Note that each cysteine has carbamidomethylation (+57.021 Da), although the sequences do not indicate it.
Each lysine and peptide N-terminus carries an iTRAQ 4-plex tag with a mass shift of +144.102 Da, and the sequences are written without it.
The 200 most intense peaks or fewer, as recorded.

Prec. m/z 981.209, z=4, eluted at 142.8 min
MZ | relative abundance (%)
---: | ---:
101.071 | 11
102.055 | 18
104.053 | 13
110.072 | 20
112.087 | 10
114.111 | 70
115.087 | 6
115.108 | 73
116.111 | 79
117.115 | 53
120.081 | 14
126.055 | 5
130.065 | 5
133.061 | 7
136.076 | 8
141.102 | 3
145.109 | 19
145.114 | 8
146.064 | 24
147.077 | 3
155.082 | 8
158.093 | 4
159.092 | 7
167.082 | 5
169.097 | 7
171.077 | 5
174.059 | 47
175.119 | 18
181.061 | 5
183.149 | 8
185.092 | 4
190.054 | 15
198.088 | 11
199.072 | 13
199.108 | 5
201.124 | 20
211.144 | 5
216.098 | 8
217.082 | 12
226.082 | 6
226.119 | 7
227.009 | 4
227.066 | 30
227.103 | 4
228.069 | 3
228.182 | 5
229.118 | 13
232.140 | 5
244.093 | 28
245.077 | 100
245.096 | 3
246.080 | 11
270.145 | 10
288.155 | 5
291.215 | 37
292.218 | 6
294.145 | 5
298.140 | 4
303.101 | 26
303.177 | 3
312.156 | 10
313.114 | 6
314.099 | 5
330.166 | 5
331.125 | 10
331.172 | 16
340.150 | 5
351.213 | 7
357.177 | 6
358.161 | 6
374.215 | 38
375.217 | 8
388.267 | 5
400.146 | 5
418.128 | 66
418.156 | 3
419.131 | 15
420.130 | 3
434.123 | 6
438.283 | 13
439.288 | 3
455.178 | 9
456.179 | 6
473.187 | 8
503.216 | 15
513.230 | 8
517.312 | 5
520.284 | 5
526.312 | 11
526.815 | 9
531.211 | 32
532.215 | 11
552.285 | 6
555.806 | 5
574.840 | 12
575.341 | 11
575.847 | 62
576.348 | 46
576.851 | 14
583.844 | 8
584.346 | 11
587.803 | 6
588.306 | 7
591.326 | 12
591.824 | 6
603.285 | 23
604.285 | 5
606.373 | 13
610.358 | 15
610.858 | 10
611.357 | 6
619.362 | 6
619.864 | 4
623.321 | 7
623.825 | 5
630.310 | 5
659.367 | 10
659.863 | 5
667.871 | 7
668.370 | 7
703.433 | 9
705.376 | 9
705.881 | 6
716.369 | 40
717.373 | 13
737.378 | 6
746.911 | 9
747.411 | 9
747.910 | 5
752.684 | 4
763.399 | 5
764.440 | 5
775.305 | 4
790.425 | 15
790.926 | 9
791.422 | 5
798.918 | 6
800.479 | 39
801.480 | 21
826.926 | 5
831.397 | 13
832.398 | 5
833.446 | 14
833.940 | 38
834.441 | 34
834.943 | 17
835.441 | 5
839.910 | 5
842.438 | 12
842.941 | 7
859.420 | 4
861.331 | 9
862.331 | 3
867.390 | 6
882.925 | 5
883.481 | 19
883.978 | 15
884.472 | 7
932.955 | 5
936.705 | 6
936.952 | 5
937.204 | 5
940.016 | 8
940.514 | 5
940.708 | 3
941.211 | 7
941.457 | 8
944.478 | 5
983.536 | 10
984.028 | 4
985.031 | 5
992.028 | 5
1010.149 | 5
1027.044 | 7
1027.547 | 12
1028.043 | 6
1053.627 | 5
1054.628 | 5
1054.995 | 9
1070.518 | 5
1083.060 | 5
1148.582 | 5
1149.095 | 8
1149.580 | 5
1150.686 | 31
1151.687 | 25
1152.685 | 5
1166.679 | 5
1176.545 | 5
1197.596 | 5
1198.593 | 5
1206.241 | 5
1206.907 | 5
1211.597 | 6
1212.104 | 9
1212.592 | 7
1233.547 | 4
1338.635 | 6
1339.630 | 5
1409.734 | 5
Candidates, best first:
1) ADLM[+15.9949]DRLQAALDNEAGGRPAMEPGNGS[+79.9663]LDLGGDAAGR (0.90)
Formula: C153[13C]3H258N50[15N]O61PS2 | Calculated monoisotopic mass: 3920.7904 Da | Share of listed intensity explained: 25% | Backbone bonds with an ion: 13 of 36 | Protein: Heterogeneous nuclear ribonucleoprotein U (Hnrnpu, Q8VEK3) | Neutral mass: 3920.807 Da | Order taken from the database: A1-D2, L3-Q8, L11-D12, N13-S27, G31-D33
Assigned peaks:
101.071: imm. Q
102.055: imm. E
104.053: imm. M
112.087: imm. R-17
114.111: reporter ion
115.108: reporter ion
116.111: reporter ion
117.115: reporter ion
145.109: tag ion
158.093: y1-17
175.119: y1
232.140: y2
303.177: y3
331.172: b2
374.215: y4
375.217: y4 13C
552.285: b8^2+
587.803: b9^2+
588.306: b9^2+ 13C
603.285: y7
604.285: y7 13C
623.321: b10^2+
623.825: b10^2+ 13C
716.369: y8
717.373: y8 13C
737.378: b12^2+
831.397: y9
832.398: y9 13C
944.478: y10
1070.518: y12-98
1233.547: y26-98^2+
1338.635: y15-98
1339.630: y15-98 13C

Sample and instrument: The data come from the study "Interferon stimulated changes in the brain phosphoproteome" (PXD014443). Origin (species): Mus musculus. Sample conditions: material: primary astrocytes; extract: singly phosphorylated peptides; fraction: 2. The sample was digested using trypsin. The instrument used was Q Exactive.